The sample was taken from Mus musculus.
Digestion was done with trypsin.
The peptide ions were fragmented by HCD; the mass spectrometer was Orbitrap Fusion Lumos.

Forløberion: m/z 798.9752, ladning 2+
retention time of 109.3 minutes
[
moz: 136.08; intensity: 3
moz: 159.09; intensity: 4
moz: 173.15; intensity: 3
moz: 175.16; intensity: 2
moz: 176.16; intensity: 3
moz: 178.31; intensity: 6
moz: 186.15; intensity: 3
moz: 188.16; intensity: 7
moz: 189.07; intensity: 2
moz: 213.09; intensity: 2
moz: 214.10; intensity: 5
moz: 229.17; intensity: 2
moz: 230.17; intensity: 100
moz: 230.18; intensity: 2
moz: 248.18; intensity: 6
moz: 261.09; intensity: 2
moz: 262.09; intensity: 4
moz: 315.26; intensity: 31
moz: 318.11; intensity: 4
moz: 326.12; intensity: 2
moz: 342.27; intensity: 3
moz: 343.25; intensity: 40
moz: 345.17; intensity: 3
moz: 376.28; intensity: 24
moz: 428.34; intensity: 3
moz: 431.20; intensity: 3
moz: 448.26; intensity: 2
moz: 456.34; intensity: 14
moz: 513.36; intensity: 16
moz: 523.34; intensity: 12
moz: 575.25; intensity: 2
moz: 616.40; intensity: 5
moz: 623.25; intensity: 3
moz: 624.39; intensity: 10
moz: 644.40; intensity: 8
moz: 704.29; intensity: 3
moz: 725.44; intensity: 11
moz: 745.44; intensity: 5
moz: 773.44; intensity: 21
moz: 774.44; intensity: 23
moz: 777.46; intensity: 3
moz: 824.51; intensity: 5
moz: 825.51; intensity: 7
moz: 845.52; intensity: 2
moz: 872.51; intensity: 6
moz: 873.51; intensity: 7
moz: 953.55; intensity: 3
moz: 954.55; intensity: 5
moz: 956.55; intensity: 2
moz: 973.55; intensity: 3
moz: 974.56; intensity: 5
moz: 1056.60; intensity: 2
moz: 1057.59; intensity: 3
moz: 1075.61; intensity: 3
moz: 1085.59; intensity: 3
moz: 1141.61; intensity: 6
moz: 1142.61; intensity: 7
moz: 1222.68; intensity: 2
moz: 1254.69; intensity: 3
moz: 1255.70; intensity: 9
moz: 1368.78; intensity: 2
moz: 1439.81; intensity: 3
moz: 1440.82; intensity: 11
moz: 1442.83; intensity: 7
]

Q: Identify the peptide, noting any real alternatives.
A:
  (tmt)-ILGMEVTTFK(tmt) 99%

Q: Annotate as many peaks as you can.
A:
376.28,y1
523.34,y2
624.39,y3
725.44,y4
824.51,y5
953.55,y6
1141.61,y8
1254.69,y9
343.25,b1
456.34,b2
513.36,b3
644.40,b4
773.44,b5
872.51,b6
973.55,b7
1056.60,b8-H2O
315.26,a1
428.34,a2
616.40,a4
745.44,a5
189.07,int(GM)
261.09,int(ME)
318.11,int(GME)
431.20,int(LGME)
230.17,cleaved tag
1057.59,b8-H2O iso1
1142.61,y8 iso1

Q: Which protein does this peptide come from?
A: Glyoxalase domain-containing protein 5 (Glod5, Q9D8I3), residues 46 to 55.

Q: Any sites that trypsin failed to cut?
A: None.

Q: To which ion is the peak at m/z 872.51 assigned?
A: The ion b6 accounts for m/z 872.51: the first 6 residues (ILGMEV), charge 1+.

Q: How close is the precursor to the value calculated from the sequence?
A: Error in ppm: -0.2 (calculated m/z 798.9754).